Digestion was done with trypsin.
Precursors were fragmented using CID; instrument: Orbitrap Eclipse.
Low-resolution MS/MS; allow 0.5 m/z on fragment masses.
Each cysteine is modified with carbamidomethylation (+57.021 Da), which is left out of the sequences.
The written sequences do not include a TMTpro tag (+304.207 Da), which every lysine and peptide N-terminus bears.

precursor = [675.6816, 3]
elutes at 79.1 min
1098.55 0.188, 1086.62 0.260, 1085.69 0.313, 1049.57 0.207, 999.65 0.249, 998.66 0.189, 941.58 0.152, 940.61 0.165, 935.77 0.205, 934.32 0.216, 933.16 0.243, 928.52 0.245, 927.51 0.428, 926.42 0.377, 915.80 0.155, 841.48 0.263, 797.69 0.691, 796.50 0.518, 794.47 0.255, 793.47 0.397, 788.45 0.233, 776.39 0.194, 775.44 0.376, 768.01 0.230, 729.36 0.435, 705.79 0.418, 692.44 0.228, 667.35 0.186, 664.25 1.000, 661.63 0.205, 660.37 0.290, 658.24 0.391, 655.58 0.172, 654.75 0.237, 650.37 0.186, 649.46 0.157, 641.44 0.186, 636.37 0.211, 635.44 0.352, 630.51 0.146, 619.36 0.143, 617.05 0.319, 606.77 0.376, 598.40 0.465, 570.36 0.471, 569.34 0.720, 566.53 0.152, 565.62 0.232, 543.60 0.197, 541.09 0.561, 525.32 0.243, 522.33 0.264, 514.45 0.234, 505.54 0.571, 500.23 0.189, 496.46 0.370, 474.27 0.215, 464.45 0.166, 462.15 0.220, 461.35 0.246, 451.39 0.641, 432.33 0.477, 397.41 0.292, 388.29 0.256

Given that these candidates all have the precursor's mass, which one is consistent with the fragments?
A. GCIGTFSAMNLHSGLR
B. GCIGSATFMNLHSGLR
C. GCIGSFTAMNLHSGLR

Option: A; peptide: GCIGTFSAMNLHSGLR. The number of matched b and y ions is 19 for A, 12 for B and 14 for C.

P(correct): 0.99
Explained peaks:
569.34 → y5
797.69 → b12++
796.50 → y7
432.33 → y4
729.36 → b11++
927.51 → y8
793.47 → b5
926.42 → b15++
775.44 → b5-H2O
635.44 → b3
617.05 → y11++
1085.69 → y10
522.33 → b2
1086.62 → y10 M+1
794.47 → b5 M+1
928.52 → y8 M+1
788.45 → b12-H2O++
692.44 → b4
543.60 → y10++
776.39 → b5-H2O M+1
998.66 → y9
1098.55 → b8
667.35 → y12++
464.45 → y8++ or y13+++
940.61 → b6